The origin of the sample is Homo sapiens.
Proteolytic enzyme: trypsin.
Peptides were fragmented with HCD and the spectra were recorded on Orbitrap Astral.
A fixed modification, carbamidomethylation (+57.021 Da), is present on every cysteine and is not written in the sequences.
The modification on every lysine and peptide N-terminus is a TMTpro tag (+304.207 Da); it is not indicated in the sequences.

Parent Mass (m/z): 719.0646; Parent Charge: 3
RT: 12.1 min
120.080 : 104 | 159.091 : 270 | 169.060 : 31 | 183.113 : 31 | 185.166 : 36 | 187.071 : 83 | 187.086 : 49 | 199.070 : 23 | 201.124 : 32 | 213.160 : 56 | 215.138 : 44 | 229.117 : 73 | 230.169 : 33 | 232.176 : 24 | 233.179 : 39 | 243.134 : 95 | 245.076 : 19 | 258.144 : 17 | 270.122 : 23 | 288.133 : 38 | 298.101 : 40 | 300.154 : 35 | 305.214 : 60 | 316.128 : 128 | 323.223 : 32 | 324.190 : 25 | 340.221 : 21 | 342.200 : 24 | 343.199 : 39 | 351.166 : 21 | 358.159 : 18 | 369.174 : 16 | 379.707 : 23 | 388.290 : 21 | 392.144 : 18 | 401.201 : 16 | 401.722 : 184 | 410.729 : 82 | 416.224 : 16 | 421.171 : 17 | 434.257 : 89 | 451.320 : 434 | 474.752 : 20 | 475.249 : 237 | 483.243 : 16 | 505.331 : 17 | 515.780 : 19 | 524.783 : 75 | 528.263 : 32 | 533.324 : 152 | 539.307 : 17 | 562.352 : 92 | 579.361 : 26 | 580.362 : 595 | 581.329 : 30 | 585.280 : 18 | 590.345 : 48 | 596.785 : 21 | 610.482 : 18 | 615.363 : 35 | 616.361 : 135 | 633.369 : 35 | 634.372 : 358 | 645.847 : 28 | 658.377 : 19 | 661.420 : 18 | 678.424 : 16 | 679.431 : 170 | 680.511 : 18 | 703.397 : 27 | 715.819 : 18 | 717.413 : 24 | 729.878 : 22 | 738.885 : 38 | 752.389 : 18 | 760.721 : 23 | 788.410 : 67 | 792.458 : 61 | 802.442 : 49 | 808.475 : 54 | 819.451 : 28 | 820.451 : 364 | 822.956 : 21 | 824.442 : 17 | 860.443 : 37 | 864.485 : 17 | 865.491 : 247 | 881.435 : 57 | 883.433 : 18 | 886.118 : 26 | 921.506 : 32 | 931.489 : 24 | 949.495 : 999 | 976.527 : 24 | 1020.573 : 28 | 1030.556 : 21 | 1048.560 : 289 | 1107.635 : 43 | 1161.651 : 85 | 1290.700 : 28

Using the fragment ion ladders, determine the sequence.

The precursor appears at m/z 719.0646 with charge 3+; its neutral mass is 2154.172 Da.

y ions, from the C-terminus, starting at water plus a proton (19.018):
y1 451.320: +432.302 = K(+304.21)
y2 580.362: +129.042 = E
y3 679.431: +99.069 = V
y4 808.475: +129.044 = E
y5 865.491: +57.016 = G
Going from the last y ion to the whole peptide (MH+): 1289.69 = a stretch of undetermined residues

Stepping through the b ions from the N-terminus, beginning from a proton (1.007):
b1 434.257: +433.250 = E with the terminal +304.21
b2 533.324: +99.067 = V
b3 634.372: +101.048 = T
b4 820.451: +186.079 = W
b5 949.495: +129.044 = E
b6 1048.560: +99.065 = V
b7 1161.651: +113.091 = L/I
b8 1290.700: +129.049 = E

EVTWEVLEGEVEK, calculated mass 2154.171 Da, is the peptide that was matched. The steps do not tell L from I, so the letters chosen there are not shown by the ladders.

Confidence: very strong
Identified fragments: 451.320 y(1) | 580.362 y(2) | 679.431 y(3) | 340.221 y(3)^2 | 808.475 y(4) | 865.491 y(5) | 434.257 b(1) | 533.324 b(2) | 634.372 b(3) | 820.451 b(4) | 949.495 b(5) | 1048.560 b(6) | 1161.651 b(7) | 1290.700 b(8) | 562.352 y(2)-H2O | 661.420 y(3)-H2O | 976.527 y(6)-H2O | 616.361 b(3)-H2O | 802.442 b(4)-H2O | 931.489 b(5)-H2O | 1030.556 b(6)-H2O | 505.331 a(2) | 792.458 a(4) | 921.506 a(5) | 1020.573 a(6) | 169.060 int. EG-H2O | 183.113 int. VT-H2O | 185.166 int. VL-CO | 187.071 int. EG | 201.124 int. VT | 213.160 int. VL | 215.138 int. LE-CO | 229.117 int. EV | 243.134 int. LE | 270.122 int. TW-H2O | 288.133 int. TW | 300.154 int. LEG | 316.128 int. WE | 324.190 int. EVL-H2O | 342.200 int. EVL | 358.159 int. EVE | 159.091 Imm-W | 305.214 cleaved tag